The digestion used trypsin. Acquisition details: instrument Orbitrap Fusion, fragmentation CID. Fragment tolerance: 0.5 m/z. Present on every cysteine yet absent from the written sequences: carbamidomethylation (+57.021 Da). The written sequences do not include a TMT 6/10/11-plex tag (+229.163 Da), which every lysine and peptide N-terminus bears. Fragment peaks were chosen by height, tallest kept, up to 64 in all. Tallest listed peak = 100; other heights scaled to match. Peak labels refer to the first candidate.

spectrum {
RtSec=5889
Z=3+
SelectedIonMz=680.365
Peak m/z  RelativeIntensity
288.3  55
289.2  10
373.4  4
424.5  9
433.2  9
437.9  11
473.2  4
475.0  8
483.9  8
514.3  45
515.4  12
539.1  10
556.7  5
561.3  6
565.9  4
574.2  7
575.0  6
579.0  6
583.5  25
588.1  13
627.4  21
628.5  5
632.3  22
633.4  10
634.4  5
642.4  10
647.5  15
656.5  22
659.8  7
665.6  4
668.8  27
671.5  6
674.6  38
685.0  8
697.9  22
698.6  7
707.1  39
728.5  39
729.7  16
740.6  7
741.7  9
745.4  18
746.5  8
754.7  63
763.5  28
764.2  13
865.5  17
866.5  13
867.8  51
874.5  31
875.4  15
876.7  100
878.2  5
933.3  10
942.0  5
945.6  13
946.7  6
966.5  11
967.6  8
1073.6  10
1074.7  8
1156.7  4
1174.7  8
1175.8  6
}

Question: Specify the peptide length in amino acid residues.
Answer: Peptide length = 16 residues.

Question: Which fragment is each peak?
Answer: 288.3 = y2 +LR, 514.3 = y4 +PE, 627.4 = y5 +I, 728.5 = y6 +T, 865.5 = y7 +H, 433.2 = y7²⁺, 966.5 = y8 +T, 483.9 = y8²⁺, 583.5 = y10²⁺ +AQ, 561.3 = b3 +EMA, 632.3 = b4 +A, 745.4 = b5 +L, 874.5 = b6 +E, 437.9 = b6²⁺, 945.6 = b7 +A, 1073.6 = b8 +Q, 1174.7 = b9 +T, 588.1 = b9²⁺, 656.5 = b10²⁺ +H, 707.1 = b11²⁺ +T, 763.5 = b12²⁺ +I, 876.7 = b14²⁺ +PE, 933.3 = b15²⁺ +L, 475.0 = y8-H2O²⁺, 1156.7 = b9-H2O, 579.0 = b9-H2O²⁺, 647.5 = b10-H2O²⁺, 697.9 = b11-H2O²⁺, 754.7 = b12-H2O²⁺, 674.6 = p-H2O³⁺, 515.4 = y4+i, 628.5 = y5+i, 633.4 = b4+i, 729.7 = y6+i, 746.5 = b5+i, 875.4 = b6+i, 946.7 = b7+i, 967.6 = y8+i, 1074.7 = b8+i, 1175.8 = b9+i

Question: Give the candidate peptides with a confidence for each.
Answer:
  EMAALEAQTHTIPELR 99%

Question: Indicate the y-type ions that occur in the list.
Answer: y2, y4, y5, y6, y7, y8 and y10.

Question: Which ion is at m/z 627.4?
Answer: The signal at m/z 627.4 corresponds to y5, namely the last 5 residues (IPELR), charge 1+.

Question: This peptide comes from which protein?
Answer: Uncharacterized protein (PAPYR_6897, A0ABQ8UGV2), residues 1405 to 1420.